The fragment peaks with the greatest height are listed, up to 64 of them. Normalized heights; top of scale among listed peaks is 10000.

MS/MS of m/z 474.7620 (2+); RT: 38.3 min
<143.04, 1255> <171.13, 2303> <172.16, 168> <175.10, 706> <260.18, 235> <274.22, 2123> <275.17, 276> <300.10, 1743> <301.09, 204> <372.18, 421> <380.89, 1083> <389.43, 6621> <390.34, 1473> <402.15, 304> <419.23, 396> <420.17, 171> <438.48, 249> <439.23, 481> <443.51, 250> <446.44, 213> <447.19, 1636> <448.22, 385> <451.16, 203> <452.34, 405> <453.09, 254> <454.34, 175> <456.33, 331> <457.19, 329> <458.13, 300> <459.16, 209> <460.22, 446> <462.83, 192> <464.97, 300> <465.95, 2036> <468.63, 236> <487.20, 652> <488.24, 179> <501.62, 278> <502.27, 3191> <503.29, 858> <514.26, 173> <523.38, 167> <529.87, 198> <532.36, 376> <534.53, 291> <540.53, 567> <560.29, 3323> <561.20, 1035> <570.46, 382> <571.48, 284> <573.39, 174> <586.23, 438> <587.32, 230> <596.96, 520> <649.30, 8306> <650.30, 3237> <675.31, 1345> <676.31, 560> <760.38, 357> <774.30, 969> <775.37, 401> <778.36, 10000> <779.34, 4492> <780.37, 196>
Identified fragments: 175.10 is y(1) | 274.22 is y(2) | 502.27 is y(4) | 649.30 is y(5) | 778.36 is y(6) | 171.13 is b(2) | 300.10 is b(3) | 447.19 is b(4) | 560.29 is b(5) | 675.31 is b(6) | 774.30 is b(7) | 372.18 is y(3)-NH3 | 760.38 is y(6)-H2O | 380.89 is y(6)-H2O++ | 143.04 is a(2) | 419.23 is a(4) | 465.95 is p-H2O++ | 448.22 is b(4) isotope | 503.29 is y(4) isotope | 561.20 is b(5) isotope | 650.30 is y(5) isotope | 676.31 is b(6) isotope | 775.37 is b(7) isotope | 779.34 is y(6) isotope
Top candidate: GIEFLDVR [99%]
Modifications: none; Elemental formula: C43H69N11O13; Precursor error: +1.9 ppm; Share of listed intensity explained: 73%; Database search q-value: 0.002; Source protein: Opticin (OPTC, Q9UBM4); Neutral mass: 947.509 Da

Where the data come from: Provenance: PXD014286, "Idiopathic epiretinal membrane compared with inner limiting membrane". The sample originates from Homo sapiens. Peptides were produced with trypsin as the protease. Which instrument and fragmentation? Orbitrap Fusion and CID. Fragment tolerance: 0.5 m/z.